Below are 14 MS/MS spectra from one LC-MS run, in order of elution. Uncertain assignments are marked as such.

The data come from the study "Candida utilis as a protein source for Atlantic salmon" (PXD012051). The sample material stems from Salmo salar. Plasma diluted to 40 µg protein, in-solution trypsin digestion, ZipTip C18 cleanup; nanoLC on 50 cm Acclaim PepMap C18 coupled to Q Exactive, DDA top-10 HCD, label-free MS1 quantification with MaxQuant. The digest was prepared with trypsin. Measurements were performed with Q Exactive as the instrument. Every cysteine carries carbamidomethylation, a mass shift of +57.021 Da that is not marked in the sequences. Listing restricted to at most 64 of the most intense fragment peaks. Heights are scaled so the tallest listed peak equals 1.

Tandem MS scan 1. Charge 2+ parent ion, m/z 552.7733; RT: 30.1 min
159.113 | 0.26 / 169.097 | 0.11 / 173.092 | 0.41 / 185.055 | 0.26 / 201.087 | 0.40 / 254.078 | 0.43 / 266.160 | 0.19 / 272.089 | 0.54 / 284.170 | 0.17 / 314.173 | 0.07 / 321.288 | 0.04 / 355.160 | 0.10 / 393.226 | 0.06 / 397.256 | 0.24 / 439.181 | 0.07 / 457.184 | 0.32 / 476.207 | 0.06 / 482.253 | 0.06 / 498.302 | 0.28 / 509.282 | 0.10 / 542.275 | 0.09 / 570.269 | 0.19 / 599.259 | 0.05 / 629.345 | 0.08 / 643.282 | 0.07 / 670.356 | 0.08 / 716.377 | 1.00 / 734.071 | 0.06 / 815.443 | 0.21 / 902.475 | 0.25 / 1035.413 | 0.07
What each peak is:
| m/z | ion |
|---|---|
| 397.256 | y3 |
| 498.302 | y4 |
| 629.345 | y5 |
| 716.377 | y6 |
| 815.443 | y7 |
| 902.475 | y8 |
| 185.055 | b2-H2O |
| 272.089 | b3-H2O |
| 457.184 | internal SMTH |
Ranking:
1. DSSVSMTHLK | 98%

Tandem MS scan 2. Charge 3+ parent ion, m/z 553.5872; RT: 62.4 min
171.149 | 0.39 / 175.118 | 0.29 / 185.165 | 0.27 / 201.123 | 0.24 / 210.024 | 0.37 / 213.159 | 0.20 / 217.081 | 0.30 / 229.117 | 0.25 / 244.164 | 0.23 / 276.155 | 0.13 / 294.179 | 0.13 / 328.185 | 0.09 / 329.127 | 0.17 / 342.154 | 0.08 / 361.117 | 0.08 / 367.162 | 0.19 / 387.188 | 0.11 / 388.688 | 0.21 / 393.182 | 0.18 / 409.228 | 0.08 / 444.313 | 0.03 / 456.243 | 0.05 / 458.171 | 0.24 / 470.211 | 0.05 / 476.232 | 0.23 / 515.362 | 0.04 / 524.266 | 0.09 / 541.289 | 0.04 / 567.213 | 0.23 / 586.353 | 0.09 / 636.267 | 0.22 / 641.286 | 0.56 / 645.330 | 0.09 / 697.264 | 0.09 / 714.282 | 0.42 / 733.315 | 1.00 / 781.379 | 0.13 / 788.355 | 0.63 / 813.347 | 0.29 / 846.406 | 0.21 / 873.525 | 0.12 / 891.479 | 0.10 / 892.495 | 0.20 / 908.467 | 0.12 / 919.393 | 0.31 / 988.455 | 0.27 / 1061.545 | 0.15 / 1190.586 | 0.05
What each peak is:
| m/z | ion |
|---|---|
| 276.155 | y2 |
| 476.232 | y4 |
| 636.267 | y5 |
| 733.315 | y6 |
| 367.162 | y6++ |
| 846.406 | y7 |
| 567.213 | b5 |
| 714.282 | b6 |
| 813.347 | b7 |
| 387.188 | y3-H2O |
| 697.264 | b6-NH3 |
| 217.081 | a2 |
| 329.127 | internal PCA |
| 342.154 | internal GHF |
| 361.117 | internal CAE |
| 458.171 | internal PCAE |
| 470.211 | internal QGHF |
Ranking:
1. DEQGHFVLPCAEEK | 99%

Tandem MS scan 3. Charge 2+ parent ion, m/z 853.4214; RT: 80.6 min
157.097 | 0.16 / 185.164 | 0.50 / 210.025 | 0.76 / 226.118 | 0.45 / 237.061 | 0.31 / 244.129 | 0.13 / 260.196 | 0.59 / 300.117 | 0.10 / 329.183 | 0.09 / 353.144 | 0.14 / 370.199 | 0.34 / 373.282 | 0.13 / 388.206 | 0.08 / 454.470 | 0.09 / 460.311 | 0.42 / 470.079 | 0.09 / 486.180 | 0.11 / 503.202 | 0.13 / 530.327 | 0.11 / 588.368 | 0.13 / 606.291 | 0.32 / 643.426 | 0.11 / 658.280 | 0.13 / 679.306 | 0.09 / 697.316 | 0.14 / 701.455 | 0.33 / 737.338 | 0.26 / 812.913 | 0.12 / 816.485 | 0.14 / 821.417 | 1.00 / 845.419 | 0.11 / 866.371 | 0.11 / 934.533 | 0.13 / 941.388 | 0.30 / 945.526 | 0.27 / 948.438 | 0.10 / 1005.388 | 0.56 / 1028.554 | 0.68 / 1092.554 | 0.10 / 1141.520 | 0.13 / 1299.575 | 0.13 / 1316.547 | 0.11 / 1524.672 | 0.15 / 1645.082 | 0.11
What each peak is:
| m/z | ion |
|---|---|
| 260.196 | y2 |
| 373.282 | y3 |
| 460.311 | y4 |
| 588.368 | y5 |
| 701.455 | y6 |
| 816.485 | y7 |
| 945.526 | y8 |
| 1092.554 | y9 |
| 300.117 | b3 |
| 486.180 | b5 |
| 1005.388 | b9 |
| 503.202 | b9++ |
| 1028.554 | y9-CH4SO |
| 353.144 | b4-H2O |
| 697.316 | b7-CH4SO |
| 941.388 | b9-CH4SO |
| 1316.547 | b12-NH3 |
| 658.280 | b12-H2O++ |
| 821.417 | precursor-CH4SO++ |
| 329.183 | internal LQS |
Ranking:
1. [-17.0265]-QTSADKM[+15.9949]EDLQSLLK | 99%

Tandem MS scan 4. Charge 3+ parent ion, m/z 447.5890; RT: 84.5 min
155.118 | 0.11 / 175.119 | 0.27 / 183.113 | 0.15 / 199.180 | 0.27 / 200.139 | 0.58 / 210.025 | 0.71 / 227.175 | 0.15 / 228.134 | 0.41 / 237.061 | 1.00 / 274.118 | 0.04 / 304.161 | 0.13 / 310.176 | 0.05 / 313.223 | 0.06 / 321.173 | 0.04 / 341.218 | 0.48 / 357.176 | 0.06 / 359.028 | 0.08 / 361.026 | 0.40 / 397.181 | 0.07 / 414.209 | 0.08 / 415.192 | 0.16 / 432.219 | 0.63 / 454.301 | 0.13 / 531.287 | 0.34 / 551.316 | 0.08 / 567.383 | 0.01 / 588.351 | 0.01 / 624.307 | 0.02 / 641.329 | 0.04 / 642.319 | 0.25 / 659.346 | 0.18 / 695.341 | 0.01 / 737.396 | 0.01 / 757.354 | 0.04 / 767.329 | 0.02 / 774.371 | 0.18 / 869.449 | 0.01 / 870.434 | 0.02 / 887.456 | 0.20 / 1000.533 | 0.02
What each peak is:
| m/z | ion |
|---|---|
| 175.119 | y1 |
| 304.161 | y2 |
| 432.219 | y3 |
| 531.287 | y4 |
| 659.346 | y5 |
| 774.371 | y6 |
| 887.456 | y7 |
| 1000.533 | y8 |
| 228.134 | b2 |
| 341.218 | b3 |
| 454.301 | b4 |
| 567.383 | b5 |
| 414.209 | y3-H2O |
| 415.192 | y3-NH3 |
| 641.329 | y5-H2O |
| 642.319 | y5-NH3 |
| 321.173 | y5-H2O++ |
| 869.449 | y7-H2O |
| 870.434 | y7-NH3 |
| 200.139 | a2 |
| 313.223 | a3 |
| 199.180 | internal IL-CO |
| 227.175 | internal IL |
| 357.176 | internal LDQ |
Ranking:
1. NILILDQVQER | 99%

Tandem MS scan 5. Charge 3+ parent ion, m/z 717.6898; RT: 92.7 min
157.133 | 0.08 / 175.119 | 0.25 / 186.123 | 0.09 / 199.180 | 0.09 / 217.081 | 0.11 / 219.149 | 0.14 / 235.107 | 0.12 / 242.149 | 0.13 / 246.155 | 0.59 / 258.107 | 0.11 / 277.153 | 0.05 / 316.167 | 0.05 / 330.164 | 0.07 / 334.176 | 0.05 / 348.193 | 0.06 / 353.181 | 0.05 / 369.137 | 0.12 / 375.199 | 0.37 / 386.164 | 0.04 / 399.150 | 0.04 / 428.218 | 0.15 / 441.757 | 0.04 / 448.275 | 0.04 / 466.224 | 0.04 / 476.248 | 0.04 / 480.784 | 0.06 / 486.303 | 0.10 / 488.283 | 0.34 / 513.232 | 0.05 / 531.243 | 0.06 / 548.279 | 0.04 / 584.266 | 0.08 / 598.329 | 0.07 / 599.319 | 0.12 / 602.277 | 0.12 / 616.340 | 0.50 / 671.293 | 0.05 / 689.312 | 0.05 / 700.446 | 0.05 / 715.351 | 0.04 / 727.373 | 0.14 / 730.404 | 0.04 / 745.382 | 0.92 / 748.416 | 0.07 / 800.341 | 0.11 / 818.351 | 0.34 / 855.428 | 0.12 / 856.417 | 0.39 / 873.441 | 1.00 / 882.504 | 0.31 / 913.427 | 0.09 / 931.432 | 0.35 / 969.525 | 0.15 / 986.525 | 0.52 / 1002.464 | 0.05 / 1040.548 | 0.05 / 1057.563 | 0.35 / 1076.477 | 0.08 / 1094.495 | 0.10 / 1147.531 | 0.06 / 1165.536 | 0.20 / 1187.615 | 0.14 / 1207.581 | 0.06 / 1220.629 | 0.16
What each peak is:
| m/z | ion |
|---|---|
| 175.119 | y1 |
| 246.155 | y2 |
| 375.199 | y3 |
| 488.283 | y4 |
| 616.340 | y5 |
| 745.382 | y6 |
| 873.441 | y7 |
| 986.525 | y8 |
| 1057.563 | y9 |
| 1220.629 | y10 |
| 186.123 | b2 |
| 531.243 | b5 |
| 602.277 | b6 |
| 689.312 | b7 |
| 818.351 | b8 |
| 931.432 | b9 |
| 466.224 | b9++ |
| 1094.495 | b10 |
| 1165.536 | b11 |
| 598.329 | y5-H2O |
| 599.319 | y5-NH3 |
| 727.373 | y6-H2O |
| 855.428 | y7-H2O |
| 856.417 | y7-NH3 |
| 428.218 | y7-H2O++ |
| 513.232 | b5-H2O |
| 584.266 | b6-H2O |
| 671.293 | b7-H2O |
| 800.341 | b8-H2O |
| 913.427 | b9-H2O |
| 1147.531 | b11-H2O |
| 217.081 | internal SE |
| 235.107 | internal YA |
| 242.149 | internal LQ |
| 258.107 | internal QE |
| 277.153 | internal IY |
| 330.164 | internal SEI |
| 348.193 | internal IYA |
| 386.164 | internal QEQ |
| 476.248 | internal YALQ |
Ranking:
1. GKDETASEIYALQEQLEAR | 99%

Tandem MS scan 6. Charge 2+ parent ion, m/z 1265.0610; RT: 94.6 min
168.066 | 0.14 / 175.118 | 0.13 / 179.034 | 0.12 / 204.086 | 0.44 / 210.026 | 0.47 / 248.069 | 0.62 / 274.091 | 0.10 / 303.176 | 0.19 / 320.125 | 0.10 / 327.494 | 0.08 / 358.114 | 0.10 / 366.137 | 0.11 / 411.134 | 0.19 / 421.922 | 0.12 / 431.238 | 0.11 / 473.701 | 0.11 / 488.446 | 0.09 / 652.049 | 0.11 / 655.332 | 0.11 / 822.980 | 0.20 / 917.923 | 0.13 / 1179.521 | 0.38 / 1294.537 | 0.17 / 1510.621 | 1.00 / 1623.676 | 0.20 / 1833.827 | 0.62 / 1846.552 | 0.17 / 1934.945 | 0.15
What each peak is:
| m/z | ion |
|---|---|
| 175.118 | y1 |
| 303.176 | y3 |
| 431.238 | y4 |
| 1179.521 | y10 |
| 1294.537 | y11 |
| 1510.621 | y13 |
| 1833.827 | y16 |
| 248.069 | b2 |
| 411.134 | b3 |
| 655.332 | internal PLLSED |
Ranking:
1. SCYSPTPLLSEDTCENMLQGAR | 90%

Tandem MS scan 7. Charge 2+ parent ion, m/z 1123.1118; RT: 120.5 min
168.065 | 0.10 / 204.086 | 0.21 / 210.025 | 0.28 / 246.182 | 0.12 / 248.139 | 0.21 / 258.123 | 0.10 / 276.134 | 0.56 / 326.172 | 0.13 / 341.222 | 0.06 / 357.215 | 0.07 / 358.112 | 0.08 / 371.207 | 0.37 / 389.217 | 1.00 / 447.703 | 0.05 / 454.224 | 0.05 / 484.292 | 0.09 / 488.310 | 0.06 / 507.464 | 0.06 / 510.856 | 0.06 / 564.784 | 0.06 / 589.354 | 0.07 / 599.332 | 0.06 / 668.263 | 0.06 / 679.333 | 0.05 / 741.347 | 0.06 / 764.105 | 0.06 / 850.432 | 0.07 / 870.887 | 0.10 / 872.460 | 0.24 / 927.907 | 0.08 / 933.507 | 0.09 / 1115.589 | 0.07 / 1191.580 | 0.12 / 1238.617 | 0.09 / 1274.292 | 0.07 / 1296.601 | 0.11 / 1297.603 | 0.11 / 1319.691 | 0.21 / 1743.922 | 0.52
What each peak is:
| m/z | ion |
|---|---|
| 246.182 | y2 |
| 488.310 | y4 |
| 589.354 | y5 |
| 933.507 | y8 |
| 1191.580 | y10 |
| 1319.691 | y11 |
| 1743.922 | y15 |
| 872.460 | y15++ |
| 276.134 | b2 |
| 389.217 | b3 |
| 357.215 | y3-H2O |
| 258.123 | b2-H2O |
| 371.207 | b3-H2O |
| 484.292 | b4-H2O |
| 248.139 | a2 |
| 326.172 | internal LPD |
Ranking:
1. QFLLPDIVKEEGTWTLEVK | 99%

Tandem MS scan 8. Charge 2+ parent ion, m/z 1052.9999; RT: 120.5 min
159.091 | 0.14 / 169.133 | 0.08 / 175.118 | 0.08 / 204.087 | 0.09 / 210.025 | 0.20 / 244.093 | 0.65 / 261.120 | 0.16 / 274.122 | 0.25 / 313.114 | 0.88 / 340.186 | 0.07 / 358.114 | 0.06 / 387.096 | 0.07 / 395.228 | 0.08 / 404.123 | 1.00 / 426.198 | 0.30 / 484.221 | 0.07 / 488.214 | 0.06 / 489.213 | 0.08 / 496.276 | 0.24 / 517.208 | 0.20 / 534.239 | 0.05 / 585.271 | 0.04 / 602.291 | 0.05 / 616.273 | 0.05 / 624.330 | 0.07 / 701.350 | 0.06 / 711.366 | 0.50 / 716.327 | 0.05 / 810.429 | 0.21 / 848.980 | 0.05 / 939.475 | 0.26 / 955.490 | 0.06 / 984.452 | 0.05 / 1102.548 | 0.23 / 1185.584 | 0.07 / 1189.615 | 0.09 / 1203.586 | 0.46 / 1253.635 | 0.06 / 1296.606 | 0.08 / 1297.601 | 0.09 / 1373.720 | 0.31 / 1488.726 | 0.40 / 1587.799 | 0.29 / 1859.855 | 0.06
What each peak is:
| m/z | ion |
|---|---|
| 395.228 | y3 |
| 496.276 | y4 |
| 624.330 | y5 |
| 711.366 | y6 |
| 810.429 | y7 |
| 939.475 | y8 |
| 1102.548 | y9 |
| 1203.586 | y10 |
| 602.291 | y10++ |
| 1373.720 | y12 |
| 1488.726 | y13 |
| 1587.799 | y14 |
| 244.093 | b2 |
| 404.123 | b3 |
| 517.208 | b4 |
| 616.273 | b5 |
| 1185.584 | y10-H2O |
| 387.096 | b3-NH3 |
| 984.452 | b9-H2O |
| 489.213 | a4 |
| 274.122 | internal CI |
| 488.214 | internal CIVD |
Ranking:
1. DQCIVDGLTYEVSQTFTK isolated at M+1 | 90%

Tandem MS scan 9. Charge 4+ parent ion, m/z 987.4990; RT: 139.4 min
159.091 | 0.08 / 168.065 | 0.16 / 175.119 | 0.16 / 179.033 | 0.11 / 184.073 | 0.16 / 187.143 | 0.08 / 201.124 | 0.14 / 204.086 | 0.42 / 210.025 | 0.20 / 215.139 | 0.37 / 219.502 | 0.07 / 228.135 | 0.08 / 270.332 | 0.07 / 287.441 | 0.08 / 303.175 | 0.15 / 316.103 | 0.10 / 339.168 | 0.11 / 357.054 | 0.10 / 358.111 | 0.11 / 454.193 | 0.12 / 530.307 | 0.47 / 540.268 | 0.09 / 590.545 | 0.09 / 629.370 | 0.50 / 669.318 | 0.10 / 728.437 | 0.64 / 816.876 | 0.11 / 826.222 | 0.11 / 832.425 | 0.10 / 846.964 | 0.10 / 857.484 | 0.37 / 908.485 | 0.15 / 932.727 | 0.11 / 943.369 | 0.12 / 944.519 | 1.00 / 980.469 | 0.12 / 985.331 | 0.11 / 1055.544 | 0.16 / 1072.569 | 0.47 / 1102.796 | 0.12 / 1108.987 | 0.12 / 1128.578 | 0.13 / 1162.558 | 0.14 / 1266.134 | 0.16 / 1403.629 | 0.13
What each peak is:
| m/z | ion |
|---|---|
| 175.119 | y1 |
| 303.175 | y2 |
| 530.307 | y4 |
| 629.370 | y5 |
| 728.437 | y6 |
| 857.484 | y7 |
| 944.519 | y8 |
| 1072.569 | y9 |
| 1055.544 | y9-NH3 |
| 339.168 | b3-H2O |
| 454.193 | b4-H2O |
| 669.318 | b6-NH3 |
| 215.139 | a2 |
| 228.135 | internal LN |
Ranking:
1. ELNDLTAEMEDKADDDSKLVLTITTLQSEVVNLQR | 60%
2. another sequence or form | 40%

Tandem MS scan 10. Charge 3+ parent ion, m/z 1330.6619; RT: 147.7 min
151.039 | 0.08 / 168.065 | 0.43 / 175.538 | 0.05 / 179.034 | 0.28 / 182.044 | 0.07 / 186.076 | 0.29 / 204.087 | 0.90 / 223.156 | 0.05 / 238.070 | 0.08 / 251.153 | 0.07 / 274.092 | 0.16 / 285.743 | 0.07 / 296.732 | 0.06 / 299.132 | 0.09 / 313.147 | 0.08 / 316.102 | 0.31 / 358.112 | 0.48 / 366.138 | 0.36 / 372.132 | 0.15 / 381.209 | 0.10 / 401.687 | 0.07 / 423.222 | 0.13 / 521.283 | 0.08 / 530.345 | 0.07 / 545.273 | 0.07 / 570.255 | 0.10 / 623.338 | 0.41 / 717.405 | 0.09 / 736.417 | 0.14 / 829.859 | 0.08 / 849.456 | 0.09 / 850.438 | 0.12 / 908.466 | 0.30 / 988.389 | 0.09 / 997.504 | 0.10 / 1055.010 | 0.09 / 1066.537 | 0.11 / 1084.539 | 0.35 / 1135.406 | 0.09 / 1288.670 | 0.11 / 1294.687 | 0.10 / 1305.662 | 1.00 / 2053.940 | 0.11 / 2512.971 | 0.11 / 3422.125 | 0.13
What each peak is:
| m/z | ion |
|---|---|
| 423.222 | y3 |
| 623.338 | y5 |
| 736.417 | y6 |
| 908.466 | y8 |
| 1305.662 | y12 |
| 251.153 | b2 |
| 521.283 | b5 |
| 850.438 | b8 |
| 997.504 | b9 |
| 1084.539 | b10 |
| 1294.687 | b12 |
| 717.405 | b7-H2O |
| 1066.537 | b10-H2O |
| 223.156 | a2 |
| 299.132 | internal PSN |
| 313.147 | internal SQP |
Ranking:
1. HIAQATIDFSPLTSLTADVEIDMSQPSNVGDISLFEK | 90%

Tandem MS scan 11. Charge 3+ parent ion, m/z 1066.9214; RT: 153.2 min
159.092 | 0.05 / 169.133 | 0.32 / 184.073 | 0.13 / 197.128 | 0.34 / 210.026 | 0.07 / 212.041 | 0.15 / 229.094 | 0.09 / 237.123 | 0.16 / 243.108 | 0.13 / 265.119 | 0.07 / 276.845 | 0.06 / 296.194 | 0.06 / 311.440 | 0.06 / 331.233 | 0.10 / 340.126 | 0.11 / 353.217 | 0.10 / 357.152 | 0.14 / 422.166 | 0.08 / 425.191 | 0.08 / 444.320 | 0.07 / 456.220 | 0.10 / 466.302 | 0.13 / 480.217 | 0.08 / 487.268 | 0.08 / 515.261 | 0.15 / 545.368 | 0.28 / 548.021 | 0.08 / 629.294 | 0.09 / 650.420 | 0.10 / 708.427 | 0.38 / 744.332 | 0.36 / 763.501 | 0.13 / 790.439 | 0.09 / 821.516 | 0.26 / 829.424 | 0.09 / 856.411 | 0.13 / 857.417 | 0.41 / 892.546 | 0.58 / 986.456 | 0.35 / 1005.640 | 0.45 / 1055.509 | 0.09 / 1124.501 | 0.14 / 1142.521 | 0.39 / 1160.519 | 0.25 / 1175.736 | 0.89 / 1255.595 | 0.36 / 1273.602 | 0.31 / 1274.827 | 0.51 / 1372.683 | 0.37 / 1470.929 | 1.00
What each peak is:
| m/z | ion |
|---|---|
| 331.233 | y3 |
| 444.320 | y4 |
| 545.368 | y5 |
| 708.427 | y6 |
| 821.516 | y7 |
| 892.546 | y8 |
| 1005.640 | y9 |
| 1175.736 | y11 |
| 1274.827 | y12 |
| 1470.929 | y14 |
| 265.119 | b2 |
| 515.261 | b4 |
| 629.294 | b5 |
| 744.332 | b6 |
| 857.417 | b7 |
| 986.456 | b8 |
| 1160.519 | b10 |
| 1273.602 | b11 |
| 1372.683 | b12 |
| 1142.521 | b10-H2O |
| 1255.595 | b11-H2O |
| 856.411 | b15-NH3++ |
| 237.123 | a2 |
| 487.268 | a4 |
| 829.424 | a7 |
| 169.133 | internal PV-CO |
| 197.128 | internal PV |
| 229.094 | internal NN |
| 243.108 | internal NQ |
| 353.217 | internal PVVG |
| 357.152 | internal NNQ |
| 456.220 | internal VNNQ |
| 466.302 | internal PVVGL |
| 480.217 | internal LHND |
Ranking:
1. TYLHNDIESSLVNNQPVVGLLALYTLALK | 99%

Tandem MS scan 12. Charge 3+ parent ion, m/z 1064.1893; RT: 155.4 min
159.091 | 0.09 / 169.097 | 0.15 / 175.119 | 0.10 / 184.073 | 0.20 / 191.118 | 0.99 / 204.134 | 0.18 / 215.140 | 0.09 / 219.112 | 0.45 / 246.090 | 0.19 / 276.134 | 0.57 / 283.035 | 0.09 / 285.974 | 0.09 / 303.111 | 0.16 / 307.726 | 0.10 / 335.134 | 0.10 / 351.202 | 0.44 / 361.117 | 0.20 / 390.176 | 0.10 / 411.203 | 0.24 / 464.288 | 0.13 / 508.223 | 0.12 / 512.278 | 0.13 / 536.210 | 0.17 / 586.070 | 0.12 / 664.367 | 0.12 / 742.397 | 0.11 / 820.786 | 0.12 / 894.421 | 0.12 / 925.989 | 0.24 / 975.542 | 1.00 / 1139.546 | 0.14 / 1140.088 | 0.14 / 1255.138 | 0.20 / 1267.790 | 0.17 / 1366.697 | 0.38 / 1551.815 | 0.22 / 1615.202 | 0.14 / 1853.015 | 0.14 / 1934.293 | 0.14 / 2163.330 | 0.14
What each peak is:
| m/z | ion |
|---|---|
| 204.134 | y2 |
| 351.202 | y3 |
| 464.288 | y4 |
| 664.367 | y6 |
| 975.542 | y9 |
| 1366.697 | y12 |
| 1551.815 | y14 |
| 925.989 | y17++ |
| 1140.088 | y20++ |
| 219.112 | b2 |
| 276.134 | b3 |
| 536.210 | b5-NH3 |
| 191.118 | a2 |
| 215.140 | internal TI |
| 246.090 | internal NM |
| 335.134 | internal GYN |
| 361.117 | internal NMD |
| 159.091 | imm. W |
Ranking:
1. AFGYNMDIWEIGIEGKDFEPTIEALFGK | 90%

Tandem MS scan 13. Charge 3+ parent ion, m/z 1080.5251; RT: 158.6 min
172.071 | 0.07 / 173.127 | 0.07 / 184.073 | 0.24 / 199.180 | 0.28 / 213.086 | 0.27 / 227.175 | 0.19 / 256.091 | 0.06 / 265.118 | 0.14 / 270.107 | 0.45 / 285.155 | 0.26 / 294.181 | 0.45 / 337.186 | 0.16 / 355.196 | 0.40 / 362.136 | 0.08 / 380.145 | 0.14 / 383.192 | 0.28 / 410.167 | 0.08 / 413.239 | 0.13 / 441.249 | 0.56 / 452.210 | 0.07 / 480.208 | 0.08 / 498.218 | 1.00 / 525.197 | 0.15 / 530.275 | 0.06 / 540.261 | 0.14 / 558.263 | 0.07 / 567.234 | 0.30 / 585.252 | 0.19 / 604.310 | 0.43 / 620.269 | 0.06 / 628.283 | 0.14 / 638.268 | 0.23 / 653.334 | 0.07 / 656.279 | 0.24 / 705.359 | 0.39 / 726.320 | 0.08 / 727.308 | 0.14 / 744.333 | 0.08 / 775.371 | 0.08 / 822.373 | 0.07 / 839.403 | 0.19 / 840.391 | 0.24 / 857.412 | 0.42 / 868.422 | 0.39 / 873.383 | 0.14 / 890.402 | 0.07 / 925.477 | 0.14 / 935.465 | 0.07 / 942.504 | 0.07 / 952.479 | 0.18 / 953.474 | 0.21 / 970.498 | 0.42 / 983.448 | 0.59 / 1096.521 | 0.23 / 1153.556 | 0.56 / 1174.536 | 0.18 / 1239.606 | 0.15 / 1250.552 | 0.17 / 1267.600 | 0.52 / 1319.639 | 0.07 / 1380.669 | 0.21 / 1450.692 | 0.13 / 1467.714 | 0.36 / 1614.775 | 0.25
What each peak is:
| m/z | ion |
|---|---|
| 294.181 | y2 |
| 441.249 | y3 |
| 604.310 | y4 |
| 705.359 | y5 |
| 868.422 | y6 |
| 983.448 | y7 |
| 1096.521 | y8 |
| 1153.556 | y9 |
| 1267.600 | y10 |
| 1380.669 | y11 |
| 1614.775 | y13 |
| 227.175 | b2 |
| 413.239 | b4 |
| 857.412 | b8 |
| 970.498 | b9 |
| 1239.606 | b12 |
| 1467.714 | b14 |
| 540.261 | y8-NH3++ |
| 839.403 | b8-H2O |
| 840.391 | b8-NH3 |
| 952.479 | b9-H2O |
| 953.474 | b9-NH3 |
| 1450.692 | b14-NH3 |
| 199.180 | a2 |
| 942.504 | a9 |
| 172.071 | internal NG |
| 213.086 | internal PD |
| 265.118 | internal YT |
| 270.107 | internal PDG |
| 285.155 | internal NGI |
| 362.136 | internal DYT-H2O |
| 380.145 | internal DYT |
| 383.192 | internal GIPD |
| 498.218 | internal PDGID |
| 585.252 | internal PDGIDS |
Ranking:
1. LIADSWNGIPDGIDSAFSLNGIDYTYFFK | 99%

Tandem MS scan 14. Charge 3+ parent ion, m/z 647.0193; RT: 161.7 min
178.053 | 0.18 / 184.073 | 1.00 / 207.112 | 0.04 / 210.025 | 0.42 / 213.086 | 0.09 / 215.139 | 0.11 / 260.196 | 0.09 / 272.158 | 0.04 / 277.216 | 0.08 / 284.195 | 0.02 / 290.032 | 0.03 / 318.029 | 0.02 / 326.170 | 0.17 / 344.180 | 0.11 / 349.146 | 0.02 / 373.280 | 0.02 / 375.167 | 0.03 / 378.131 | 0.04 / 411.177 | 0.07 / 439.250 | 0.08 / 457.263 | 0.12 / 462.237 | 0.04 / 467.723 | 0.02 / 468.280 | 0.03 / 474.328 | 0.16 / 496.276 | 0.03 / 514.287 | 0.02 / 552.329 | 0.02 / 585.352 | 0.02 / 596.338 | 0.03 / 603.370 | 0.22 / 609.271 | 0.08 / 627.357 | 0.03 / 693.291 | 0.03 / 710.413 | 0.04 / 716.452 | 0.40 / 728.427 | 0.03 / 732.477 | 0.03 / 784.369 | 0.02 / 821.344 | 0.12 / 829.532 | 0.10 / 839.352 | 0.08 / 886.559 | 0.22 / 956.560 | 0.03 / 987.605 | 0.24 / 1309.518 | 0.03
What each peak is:
| m/z | ion |
|---|---|
| 260.196 | y2 |
| 373.280 | y3 |
| 474.328 | y4 |
| 603.370 | y5 |
| 716.452 | y6 |
| 829.532 | y7 |
| 886.559 | y8 |
| 987.605 | y9 |
| 349.146 | b3 |
| 462.237 | b4 |
| 609.271 | b5 |
| 839.352 | b7 |
| 821.344 | b7-H2O |
| 207.112 | a2 |
| 272.158 | internal ITG |
| 284.195 | internal GII |
| 326.170 | internal ETI-H2O |
| 344.180 | internal ETI |
| 375.167 | internal NLM[+15.9949] |
| 378.131 | internal M[+15.9949]ET |
| 457.263 | internal IIET |
Ranking:
1. FSNLM[+15.9949]ETITGIIETLIK | 99%